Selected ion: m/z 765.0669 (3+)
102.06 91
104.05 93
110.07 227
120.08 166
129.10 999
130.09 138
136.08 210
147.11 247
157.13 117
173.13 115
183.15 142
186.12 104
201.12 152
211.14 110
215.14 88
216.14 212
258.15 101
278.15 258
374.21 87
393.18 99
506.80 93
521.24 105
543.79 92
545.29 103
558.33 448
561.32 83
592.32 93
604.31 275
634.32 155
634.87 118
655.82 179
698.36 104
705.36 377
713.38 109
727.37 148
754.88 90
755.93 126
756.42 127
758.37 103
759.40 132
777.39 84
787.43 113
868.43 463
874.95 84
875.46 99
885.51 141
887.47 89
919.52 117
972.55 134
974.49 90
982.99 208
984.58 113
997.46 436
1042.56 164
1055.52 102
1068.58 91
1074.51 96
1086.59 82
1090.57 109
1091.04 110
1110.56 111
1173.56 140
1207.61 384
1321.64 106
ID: ISKTDLEGKNPLEYALQDMK
Confidence in the match: almost certain
Other contenders: nothing close
Mods: none
Cleavages seen: 16 of 19
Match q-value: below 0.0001
Taxon: Methanococcus maripaludis
Measured neutral mass: 2292.179 Da
Stretches of unproven order: T4-D5, L6-E7, G8-K9
Fragment assignments:
102.06 91 imm E
104.05 93 imm M
110.07 227 unassigned
120.08 166 unassigned
129.10 999 y1-H2O
130.09 138 y1-NH3
136.08 210 imm Y
147.11 247 y1
157.13 117 unassigned
173.13 115 a2
183.15 142 internal PL-CO
186.12 104 internal GK
201.12 152 b2
211.14 110 internal PL
215.14 88 unassigned
216.14 212 internal SK
258.15 101 unassigned
278.15 258 y2
374.21 87 unassigned
393.18 99 y3
506.80 93 unassigned
521.24 105 y4
543.79 92 b10^2+
545.29 103 b5
558.33 448 unassigned
561.32 83 unassigned
592.32 93 b11^2+
604.31 275 y10^2+
634.32 155 y5
634.87 118 unassigned
655.82 179 unassigned
698.36 104 y18^3+
705.36 377 y6
713.38 109 b13^2+
727.37 148 y19^3+
754.88 90 unassigned
755.93 126 unassigned
756.42 127 unassigned
758.37 103 unassigned
759.40 132 precursor-NH3^3+
777.39 84 unassigned
787.43 113 b7
868.43 463 y7
874.95 84 y15^2+
875.46 99 y15^2+ iso1
885.51 141 unassigned
887.47 89 unassigned
919.52 117 unassigned
972.55 134 b9
974.49 90 unassigned
982.99 208 y17^2+
984.58 113 unassigned
997.46 436 y8
1042.56 164 unassigned
1055.52 102 unassigned
1068.58 91 b10-H2O
1074.51 96 unassigned
1086.59 82 b10
1090.57 109 y19^2+
1091.04 110 unassigned
1110.56 111 y9
1173.56 140 unassigned
1207.61 384 y10
1321.64 106 y11

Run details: The study covers Nitratidesulfovibrio vulgaris str. Hildenborough and Methanococcus maripaludis S2. Recorded for this sample: treatment: monoculture; material: whole cells; medium: CCMA medium, anaerobic, 37 °C; time: stationary phase. Proteolysis was carried out with trypsin. Fragmentation was carried out by HCD, with Orbitrap Exploris 480 as the instrument.